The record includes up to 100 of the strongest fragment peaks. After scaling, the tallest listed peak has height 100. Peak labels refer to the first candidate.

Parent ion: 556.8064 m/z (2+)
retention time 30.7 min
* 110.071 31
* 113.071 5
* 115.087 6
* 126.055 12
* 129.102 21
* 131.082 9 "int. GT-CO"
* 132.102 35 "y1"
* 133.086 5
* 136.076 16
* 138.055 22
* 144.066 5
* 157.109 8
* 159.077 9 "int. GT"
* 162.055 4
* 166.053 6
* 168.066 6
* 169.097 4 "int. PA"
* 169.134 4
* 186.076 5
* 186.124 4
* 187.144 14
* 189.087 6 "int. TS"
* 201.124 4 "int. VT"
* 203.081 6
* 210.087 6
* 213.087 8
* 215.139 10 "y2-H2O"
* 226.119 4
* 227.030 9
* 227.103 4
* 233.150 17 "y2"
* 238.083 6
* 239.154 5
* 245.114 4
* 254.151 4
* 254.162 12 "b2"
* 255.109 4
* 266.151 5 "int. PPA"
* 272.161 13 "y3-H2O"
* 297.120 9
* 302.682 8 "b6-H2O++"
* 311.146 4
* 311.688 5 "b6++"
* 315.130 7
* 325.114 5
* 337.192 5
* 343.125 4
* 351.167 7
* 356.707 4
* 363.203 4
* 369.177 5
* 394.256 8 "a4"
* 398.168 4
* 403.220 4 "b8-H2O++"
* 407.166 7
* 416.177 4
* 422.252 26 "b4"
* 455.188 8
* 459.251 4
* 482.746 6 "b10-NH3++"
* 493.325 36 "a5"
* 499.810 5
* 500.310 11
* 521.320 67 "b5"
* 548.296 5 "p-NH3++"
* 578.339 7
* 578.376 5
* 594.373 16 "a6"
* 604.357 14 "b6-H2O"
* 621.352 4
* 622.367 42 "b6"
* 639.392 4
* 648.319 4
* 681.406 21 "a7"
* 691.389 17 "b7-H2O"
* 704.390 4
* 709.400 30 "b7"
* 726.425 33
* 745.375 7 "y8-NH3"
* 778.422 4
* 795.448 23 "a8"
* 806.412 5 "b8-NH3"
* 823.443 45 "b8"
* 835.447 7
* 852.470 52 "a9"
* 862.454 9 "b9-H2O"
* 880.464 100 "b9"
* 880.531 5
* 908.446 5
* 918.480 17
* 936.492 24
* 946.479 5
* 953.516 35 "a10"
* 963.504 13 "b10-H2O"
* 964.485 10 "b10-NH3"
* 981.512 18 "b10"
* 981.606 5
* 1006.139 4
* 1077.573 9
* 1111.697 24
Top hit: RPPAVTSNGTL 0.99
Mods: none; Formula: C47H81N15O16; Theoretical neutral mass: 1111.5986 Da; Share of listed intensity explained: 60%; From protein: F-BAR and double SH3 domains protein 2 (FCHSD2, O94868); Residues: 424-434; Protein's organism: Homo sapiens; Order taken from the database: R1-P2, P3-A4

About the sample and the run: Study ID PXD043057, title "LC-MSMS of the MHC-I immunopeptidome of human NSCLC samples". The sample was obtained from Homo sapiens. The peptides under study were measured in the absence of a protease digestion step. Run on orbitrap.